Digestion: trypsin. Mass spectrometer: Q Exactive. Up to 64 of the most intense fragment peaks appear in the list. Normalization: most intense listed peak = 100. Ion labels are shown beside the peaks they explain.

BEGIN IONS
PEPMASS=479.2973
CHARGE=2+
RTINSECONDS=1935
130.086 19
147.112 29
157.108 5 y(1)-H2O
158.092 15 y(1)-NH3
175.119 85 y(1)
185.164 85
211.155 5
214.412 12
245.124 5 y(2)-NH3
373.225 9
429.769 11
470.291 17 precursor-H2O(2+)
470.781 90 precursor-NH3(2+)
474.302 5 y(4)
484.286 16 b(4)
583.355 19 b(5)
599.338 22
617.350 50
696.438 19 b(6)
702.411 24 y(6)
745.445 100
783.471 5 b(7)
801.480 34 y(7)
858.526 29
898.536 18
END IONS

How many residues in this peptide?
Residues: 8.

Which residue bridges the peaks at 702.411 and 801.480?
Peak-to-peak difference 99.069; matches valine (V), residue mass 99.068.

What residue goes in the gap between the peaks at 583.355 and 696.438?
The spacing comes out at 113.083. That corresponds to leucine or isoleucine (L/I), residue mass 113.084.

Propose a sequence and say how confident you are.
1) RVVQ(+0.98)VLSR 98%

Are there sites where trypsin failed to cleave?
1 altogether: after R1.

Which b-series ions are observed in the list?
b4, b5, b6 and b7.

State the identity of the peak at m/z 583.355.
Ion: b(5). m/z: 583.355. Corresponds to the first 5 residues (RVVQV), charge 1+.

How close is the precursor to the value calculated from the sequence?
Error +3.5 ppm vs. calculated m/z 479.2956.